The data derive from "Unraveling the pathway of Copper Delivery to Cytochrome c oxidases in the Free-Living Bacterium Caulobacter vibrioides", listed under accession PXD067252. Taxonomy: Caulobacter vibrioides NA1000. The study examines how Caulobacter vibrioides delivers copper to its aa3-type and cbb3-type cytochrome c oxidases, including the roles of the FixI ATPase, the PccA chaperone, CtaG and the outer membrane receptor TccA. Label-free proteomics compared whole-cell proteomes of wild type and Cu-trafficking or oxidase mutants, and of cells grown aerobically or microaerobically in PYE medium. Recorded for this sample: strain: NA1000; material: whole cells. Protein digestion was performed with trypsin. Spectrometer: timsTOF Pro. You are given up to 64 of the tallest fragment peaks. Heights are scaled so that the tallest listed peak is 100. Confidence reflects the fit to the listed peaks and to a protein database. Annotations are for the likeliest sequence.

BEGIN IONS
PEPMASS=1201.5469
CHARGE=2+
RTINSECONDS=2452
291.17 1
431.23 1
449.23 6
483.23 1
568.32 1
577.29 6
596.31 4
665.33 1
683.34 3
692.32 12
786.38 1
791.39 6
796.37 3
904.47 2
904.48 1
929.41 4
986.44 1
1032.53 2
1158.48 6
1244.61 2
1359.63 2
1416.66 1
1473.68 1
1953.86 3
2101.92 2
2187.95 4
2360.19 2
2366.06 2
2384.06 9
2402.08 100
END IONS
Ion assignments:
291.17  y3 +GSK
577.29  y6 +QGT
692.32  y7 +D
791.39  y8 +V
904.47  y9 +I
1032.53  y10 +Q
1244.61  y12 +PD
1359.63  y13 +D
1416.66  y14 +G
1473.68  y15 +G
2187.95  y21
449.23  b4
596.31  b5 +F
683.34  b6 +S
929.41  b8 +MD
986.44  b9 +G
1158.48  b11 +GD
1953.86  b18
431.23  b4-H2O
665.33  b6-H2O
796.37  b7-H2O
2402.08  precursor
483.23  TSFF internal
Peptide call: ITSFFSMDGGDPDQIVDQGTGSK
ID confidence: very strong, 99%
Runners-up: none
Modified residues: none
Chemical formula: C102H156N26O39S
Share of listed intensity explained: 90%
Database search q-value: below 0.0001
Protein: Aminoacyl-histidine dipeptidase (CCNA_03127, A0A0H3CE08)
Location: 204-226